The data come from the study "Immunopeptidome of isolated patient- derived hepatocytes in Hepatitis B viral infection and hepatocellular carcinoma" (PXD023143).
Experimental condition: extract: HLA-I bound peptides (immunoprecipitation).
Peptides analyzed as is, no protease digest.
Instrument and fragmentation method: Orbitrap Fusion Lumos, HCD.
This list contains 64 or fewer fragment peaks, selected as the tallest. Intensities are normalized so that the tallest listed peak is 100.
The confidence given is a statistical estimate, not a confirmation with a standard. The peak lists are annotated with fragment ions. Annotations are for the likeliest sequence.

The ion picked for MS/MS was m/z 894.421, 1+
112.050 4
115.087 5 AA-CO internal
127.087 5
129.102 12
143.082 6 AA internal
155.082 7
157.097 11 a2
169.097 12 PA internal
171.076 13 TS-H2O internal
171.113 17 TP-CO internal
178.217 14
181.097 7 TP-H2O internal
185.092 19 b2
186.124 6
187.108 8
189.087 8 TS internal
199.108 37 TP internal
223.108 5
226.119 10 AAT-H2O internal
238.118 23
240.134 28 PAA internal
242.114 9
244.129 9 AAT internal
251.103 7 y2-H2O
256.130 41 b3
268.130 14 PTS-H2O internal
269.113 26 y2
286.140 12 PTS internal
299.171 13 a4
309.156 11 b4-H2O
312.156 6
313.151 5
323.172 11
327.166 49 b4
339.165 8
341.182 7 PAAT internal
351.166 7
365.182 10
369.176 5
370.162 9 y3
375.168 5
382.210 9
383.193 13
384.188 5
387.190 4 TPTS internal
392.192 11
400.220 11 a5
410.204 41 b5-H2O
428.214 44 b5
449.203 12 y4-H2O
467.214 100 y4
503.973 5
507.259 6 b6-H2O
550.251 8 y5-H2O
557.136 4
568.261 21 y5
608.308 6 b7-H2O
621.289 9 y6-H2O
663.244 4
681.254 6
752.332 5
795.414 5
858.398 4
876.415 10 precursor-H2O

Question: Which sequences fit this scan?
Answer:
  SPAATPTSY: 99%

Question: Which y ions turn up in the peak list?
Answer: y2, y3, y4 and y5.

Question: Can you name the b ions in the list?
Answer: b2, b3, b4 and b5.